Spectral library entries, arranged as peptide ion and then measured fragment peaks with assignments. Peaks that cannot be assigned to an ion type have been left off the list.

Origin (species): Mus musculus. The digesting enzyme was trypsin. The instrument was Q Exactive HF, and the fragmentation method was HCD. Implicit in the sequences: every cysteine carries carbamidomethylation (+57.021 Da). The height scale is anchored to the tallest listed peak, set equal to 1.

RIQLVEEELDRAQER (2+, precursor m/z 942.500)
• 157.109:0.02 <y_1-H2O>
• 172.108:0.03 <int AQ-CO>
• 175.118:0.18 <y_1>
• 200.102:0.05 <int AQ>
• 432.220:0.02 <y_3>
• 503.261:0.05 <y_4>
• 642.332:0.02 <y_5-NH3>
• 659.357:0.18 <y_5>
• 739.445:0.04 <b_6>
• 846.436:0.03 <b_14-H2O²⁺>
• 855.442:0.22 <b_14²⁺>
• 864.447:0.33 <y_14²⁺>
• 868.487:0.04 <b_7>
• 933.493:0.78 <p-H2O²⁺>
• 933.991:1.00 <p-NH3²⁺>
• 997.533:0.03 <b_8>
• 1016.507:0.02 <y_8>
• 1225.644:0.23 <b_10>
• 1692.845:0.02 <b_14-NH3>
• 1709.869:0.05 <b_14>
Match probability: 0.99

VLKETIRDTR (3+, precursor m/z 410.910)
• 86.097:0.35 <imm. L/I>
• 112.087:0.02 <imm. R-NH3>
• 175.119:0.07 <y_1>
• 185.165:0.38 <a_2>
• 213.160:0.06 <b_2>
• 242.186:0.04 <int LK>
• 259.142:0.02 <y_2-NH3>
• 276.167:1.00 <y_2>
• 340.193:0.02 <y_8³⁺>
• 372.207:0.02 <y_6-H2O²⁺>
• 377.887:0.07 <y_9³⁺>
• 381.215:0.08 <y_6²⁺>
• 391.192:0.02 <y_3>
• 445.739:0.17 <y_7²⁺>
• 486.270:0.03 <int TIRD>
• 501.272:0.06 <y_8-NH3²⁺>
• 509.785:0.64 <y_8²⁺>
• 566.327:0.38 <y_9²⁺>
• 643.355:0.01 <y_5-NH3>
• 873.436:0.04 <y_7-NH3>
Match probability: 0.99

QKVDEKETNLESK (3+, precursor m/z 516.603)
• 129.103:1.00 <y_1-H2O>
• 130.087:0.15 <y_1-NH3>
• 147.113:0.27 <y_1>
• 216.132:0.10 <y_2-H2O>
• 234.145:0.35 <y_2>
• 239.150:0.16 <b_2-H2O>
• 240.135:0.25 <b_2-NH3>
• 363.191:0.08 <y_3>
• 453.246:0.12 <b_4-H2O>
• 454.233:0.15 <b_4-NH3>
• 510.597:0.13 <p-H2O³⁺>
• 510.929:0.30 <p-NH3³⁺>
• 530.270:0.17 <y_9-H2O²⁺>
• 590.315:0.10 <y_5>
• 596.788:0.08 <y_10²⁺>
• 646.320:0.15 <y_11²⁺>
• 691.356:0.23 <y_6>
• 820.406:0.23 <y_7>
Match probability: 0.99